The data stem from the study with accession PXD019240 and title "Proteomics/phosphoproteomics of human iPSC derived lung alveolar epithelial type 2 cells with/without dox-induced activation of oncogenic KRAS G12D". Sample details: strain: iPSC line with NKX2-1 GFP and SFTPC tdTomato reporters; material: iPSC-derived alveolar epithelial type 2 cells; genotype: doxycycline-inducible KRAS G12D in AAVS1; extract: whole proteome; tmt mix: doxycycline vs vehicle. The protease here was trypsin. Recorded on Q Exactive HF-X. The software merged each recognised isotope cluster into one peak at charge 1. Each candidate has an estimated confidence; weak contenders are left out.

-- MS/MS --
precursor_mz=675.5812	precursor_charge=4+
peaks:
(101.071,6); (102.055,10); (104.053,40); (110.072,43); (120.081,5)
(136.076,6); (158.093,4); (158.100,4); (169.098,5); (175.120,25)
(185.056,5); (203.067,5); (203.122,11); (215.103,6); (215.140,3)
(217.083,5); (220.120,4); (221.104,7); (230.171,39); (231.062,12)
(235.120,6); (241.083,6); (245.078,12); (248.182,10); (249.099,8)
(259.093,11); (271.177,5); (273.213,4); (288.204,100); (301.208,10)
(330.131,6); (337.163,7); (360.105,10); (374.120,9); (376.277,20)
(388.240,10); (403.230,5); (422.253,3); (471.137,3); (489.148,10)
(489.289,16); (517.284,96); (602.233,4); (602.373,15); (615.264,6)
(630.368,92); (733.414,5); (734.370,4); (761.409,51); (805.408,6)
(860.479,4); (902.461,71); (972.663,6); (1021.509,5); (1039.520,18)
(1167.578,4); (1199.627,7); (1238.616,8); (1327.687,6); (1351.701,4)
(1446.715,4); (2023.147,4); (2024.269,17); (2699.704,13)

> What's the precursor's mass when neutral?
2698.296 Da, from (m/z − 1.00728) × 4.

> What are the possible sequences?
(tmt)-ASEIMVDDEELAQHPATTEDIR, probability 99%

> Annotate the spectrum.
101.07 imm Q, 102.06 imm E, 104.05 imm M, 110.07 imm H, 158.09 y1-NH3+, 169.10 internal-PA, 175.12 y1+, 203.07 internal-DD-CO, 215.10 internal-VD, 217.08 internal-SE, 230.17 intact tag, 231.06 internal-DD, 235.12 internal-HP, 241.08 internal-EE-H2O, 245.08 internal-DE, 259.09 internal-EE, 271.18 y2-NH3+, 273.21 a1+, 288.20 y2+, 301.21 b1+, 330.13 internal-VDD, 337.16 internal-AQH, 360.11 internal-DDE, 374.12 internal-DEE, 388.24 b2+, 403.23 y3+, 489.15 internal-DDEE, 489.29 a3+, 517.28 b3+, 602.37 a4+, 615.26 internal-PATTED, 630.37 b4+, 733.41 a5+, 734.37 y6+, 761.41 b5+, 805.41 y7+, 860.48 b6+, 902.46 y8+, 1021.51 y9-H2O+, 1039.52 y9+, 1167.58 y10+, 1238.62 y11+, 1351.70 y12+

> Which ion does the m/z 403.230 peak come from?
That peak, m/z 403.230, is y3+: the last 3 residues (DIR), charge 1+.

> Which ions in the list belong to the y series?
y1, y2, y3, y6, y7, y8, y9, y10, y11 and y12.

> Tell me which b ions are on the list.
b1, b2, b3, b4, b5 and b6.

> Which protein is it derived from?
pre-rRNA 2'-O-ribose RNA methyltransferase FTSJ3 (FTSJ3, Q8IY81), residues 270 to 291.